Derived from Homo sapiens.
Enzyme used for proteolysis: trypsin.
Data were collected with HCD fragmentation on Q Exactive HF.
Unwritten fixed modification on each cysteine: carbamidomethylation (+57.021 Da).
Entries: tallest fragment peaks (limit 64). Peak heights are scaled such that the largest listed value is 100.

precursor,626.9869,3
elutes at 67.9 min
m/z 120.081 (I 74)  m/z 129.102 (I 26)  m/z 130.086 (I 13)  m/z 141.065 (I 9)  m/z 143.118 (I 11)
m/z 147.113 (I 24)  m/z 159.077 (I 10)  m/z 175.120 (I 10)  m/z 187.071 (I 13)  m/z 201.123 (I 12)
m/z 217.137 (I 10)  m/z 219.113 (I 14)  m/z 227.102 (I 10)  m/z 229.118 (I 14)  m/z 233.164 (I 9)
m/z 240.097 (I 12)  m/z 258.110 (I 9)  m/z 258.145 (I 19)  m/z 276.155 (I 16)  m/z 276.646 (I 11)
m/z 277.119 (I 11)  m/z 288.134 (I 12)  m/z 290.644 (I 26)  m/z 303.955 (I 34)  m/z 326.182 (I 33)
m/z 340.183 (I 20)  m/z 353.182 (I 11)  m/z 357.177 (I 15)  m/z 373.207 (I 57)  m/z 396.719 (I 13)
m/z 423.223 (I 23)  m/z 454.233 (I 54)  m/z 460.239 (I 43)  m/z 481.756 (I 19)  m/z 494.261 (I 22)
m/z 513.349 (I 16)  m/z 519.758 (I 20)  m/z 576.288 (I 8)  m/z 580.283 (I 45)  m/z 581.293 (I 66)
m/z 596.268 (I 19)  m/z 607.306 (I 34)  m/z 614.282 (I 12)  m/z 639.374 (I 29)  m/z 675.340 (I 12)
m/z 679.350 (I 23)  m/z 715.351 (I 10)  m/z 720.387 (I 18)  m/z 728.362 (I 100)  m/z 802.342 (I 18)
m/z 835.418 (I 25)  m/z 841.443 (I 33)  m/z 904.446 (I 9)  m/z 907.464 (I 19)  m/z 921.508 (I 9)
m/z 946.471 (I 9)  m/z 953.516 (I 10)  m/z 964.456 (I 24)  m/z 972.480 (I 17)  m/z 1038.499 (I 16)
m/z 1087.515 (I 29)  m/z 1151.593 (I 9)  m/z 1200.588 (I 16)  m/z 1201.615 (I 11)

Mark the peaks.
147.11: y1 | 276.16: y2 | 423.22: y3 | 494.26: y4 | 581.29: y5 | 728.36: y6 | 841.44: y7 | 972.48: y8 | 1087.52: y9 | 1200.59: y10 | 904.45: y15++ | 187.07: b2 | 580.28: b5 | 290.64: b5++ | 679.35: b6 | 340.18: b6++ | 396.72: b7++ | 907.46: b8 | 454.23: b8++ | 1038.50: b9 | 519.76: b9++ | 1151.59: b10 | 576.29: b10++ | 129.10: y1-H2O | 130.09: y1-NH3 | 258.15: y2-H2O | 159.08: a2 | 201.12: int(LD-CO) | 219.11: int(AF) | 229.12: int(LD) | 277.12: int(FE) | 120.08: imm. F

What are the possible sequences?
#1 ADKQHVLDMLFSAFEK (99%)

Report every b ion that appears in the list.
b2, b5, b6, b7, b8, b9 and b10.

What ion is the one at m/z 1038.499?
The peak at m/z 1038.499 is b9: the first 9 residues (ADKQHVLDM), charge 1+.

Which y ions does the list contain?
y1, y2, y3, y4, y5, y6, y7, y8, y9, y10 and y15.

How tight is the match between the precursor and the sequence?
With a calculated m/z of 626.9855, the error comes to +2.3 ppm.